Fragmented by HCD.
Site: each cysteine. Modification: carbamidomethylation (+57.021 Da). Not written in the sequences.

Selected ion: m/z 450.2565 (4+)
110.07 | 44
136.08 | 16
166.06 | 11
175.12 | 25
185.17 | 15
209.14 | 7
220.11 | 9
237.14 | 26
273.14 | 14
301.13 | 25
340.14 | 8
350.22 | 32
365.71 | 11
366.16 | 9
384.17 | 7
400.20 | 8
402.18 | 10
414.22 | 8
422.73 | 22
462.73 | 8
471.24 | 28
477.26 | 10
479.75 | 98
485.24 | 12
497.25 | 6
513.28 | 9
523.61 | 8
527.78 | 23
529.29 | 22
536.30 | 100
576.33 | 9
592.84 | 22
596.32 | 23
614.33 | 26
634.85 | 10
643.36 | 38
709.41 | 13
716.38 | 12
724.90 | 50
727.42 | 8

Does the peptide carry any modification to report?
Negative.

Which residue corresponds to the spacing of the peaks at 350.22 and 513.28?
The step is 163.06; tyrosine (Y) has residue mass 163.06 and matches it.

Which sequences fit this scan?
IVHYTILNNHVYRR (prob. 99%)

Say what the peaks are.
y1 = 175.12, y5^2 = 365.71, y6^2 = 422.73, y7^2 = 479.75, y8^2 = 536.30, y9^2 = 592.84, y10^2 = 643.36, y11^2 = 724.90, y12^3 = 529.29, b3 = 350.22, b4 = 513.28, b5 = 614.33, b6 = 727.42, y3-NH3 = 477.26, y4-NH3 = 576.33, y6-NH3^2 = 414.22, y7-NH3^2 = 471.24, y8-NH3^2 = 527.78, y10-NH3^2 = 634.85, y11-NH3^2 = 716.38, b5-H2O = 596.32, b6-H2O = 709.41, a2 = 185.17, int. VH-CO = 209.14, int. VH = 237.14, int. HY-CO = 273.14, int. HY = 301.13, int. HYT-H2O = 384.17, int. VHY = 400.20, int. HYT = 402.18, Imm-H = 110.07, Imm-Y = 136.08

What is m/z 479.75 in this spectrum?
The peak at m/z 479.75 comes from y7^2, that is, the last 7 residues (NNHVYRR), charge 2+.

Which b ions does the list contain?
b3, b4, b5 and b6.

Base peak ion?
Peak at m/z 536.30, assigned y8^2: the last 8 residues (LNNHVYRR), charge 2+.

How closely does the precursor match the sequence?
m/z calculated: 450.2522. Resulting error: +9.5 ppm.